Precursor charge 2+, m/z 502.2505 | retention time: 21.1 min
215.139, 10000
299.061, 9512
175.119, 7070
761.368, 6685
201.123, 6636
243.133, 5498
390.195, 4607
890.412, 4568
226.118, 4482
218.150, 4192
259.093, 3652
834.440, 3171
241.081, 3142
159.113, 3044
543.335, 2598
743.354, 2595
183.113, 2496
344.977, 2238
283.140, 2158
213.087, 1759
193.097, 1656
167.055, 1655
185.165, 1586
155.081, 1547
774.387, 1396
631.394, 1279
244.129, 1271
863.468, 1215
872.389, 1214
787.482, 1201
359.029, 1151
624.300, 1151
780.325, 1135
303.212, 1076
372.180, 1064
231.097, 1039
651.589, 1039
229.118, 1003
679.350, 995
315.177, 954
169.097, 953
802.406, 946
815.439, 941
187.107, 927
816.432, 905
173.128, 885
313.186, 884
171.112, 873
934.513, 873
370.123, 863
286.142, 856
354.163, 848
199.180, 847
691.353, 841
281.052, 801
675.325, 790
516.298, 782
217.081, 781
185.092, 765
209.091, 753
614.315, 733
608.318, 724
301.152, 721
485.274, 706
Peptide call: IEEELGDKA
Assignment confidence: high, 98%
Modifications: none; Monoisotopic mass: 1002.4870 Da; Precursor error: -0.5 ppm; Measured neutral mass: 1002.486 Da; Cleavage: one end was not made by the enzyme
Matched peaks: {"y(2)-NH3": 201.123, "a(2)": 215.139, "y(2)": 218.150, "b(2)": 243.133, "LGD internal": 286.142, "GDK internal": 301.152, "b(3)-H2O": 354.163, "b(3)": 372.180, "y(4)": 390.195, "y(5)-H2O": 485.274, "b(5)": 614.315, "y(7)-H2O": 743.354, "y(7)": 761.368, "y(8)-H2O": 872.389, "y(8)": 890.412}

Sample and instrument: The study asks how the proteome of the anoxia-tolerant crucian carp responds to anoxia and reoxygenation. Brain, heart and liver from fish kept in normoxia, five days of anoxia, or five days of anoxia plus one day of reoxygenation (six fish per group) were analysed by label-free proteomics. Sample details: organism: Carassius carassius. Enzymatic digestion was performed using trypsin. The instrument was Q Exactive.